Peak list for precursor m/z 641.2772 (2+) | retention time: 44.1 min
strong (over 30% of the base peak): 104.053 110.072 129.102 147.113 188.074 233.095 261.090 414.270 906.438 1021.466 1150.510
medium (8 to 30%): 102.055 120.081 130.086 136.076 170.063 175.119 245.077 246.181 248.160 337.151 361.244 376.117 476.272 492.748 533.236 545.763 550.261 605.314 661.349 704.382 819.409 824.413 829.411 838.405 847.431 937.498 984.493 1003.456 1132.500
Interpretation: MEDSDVEDLTK
Certainty: high
Other candidates: n/a
Formula: C51H84N12O24S; Monoisotopic mass: 1280.5442 Da; Precursor error: -3.4 ppm; Share of listed intensity explained: 64%; Bond coverage: 10 of 10; Protein: Legumain (LGMN, Q99538); Residues: 238-248
Fragment ions:
| m/z | ion |
|---|---|
| 104.053 | M immonium |
| 1021.466 | y9 |
| 233.095 | a2 |
| 129.102 | y1-18 |
| 261.090 | b2 |
| 147.113 | y1 |
| 906.438 | y8 |
| 1150.510 | y10 |
| 605.314 | y5 |
| 704.382 | y6 |
| 819.409 | y7 |
| 130.086 | y1-17 |
| 476.272 | y4 |
| 248.160 | y2 |
| 361.244 | y3 |
| 376.117 | b3 |
| 1132.500 | y10-18 |
| 102.055 | E immonium |
| 1003.456 | y9-18 |
| 245.077 | int ED |

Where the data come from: In terms of species, the sample is from Homo sapiens. Sample details: material: lung tissue; clinical group: lung adenocarcinoma tumor; method: nanoLC-MS/MS, Q Exactive Plus, data-dependent, label-free. Acquired with HCD fragmentation.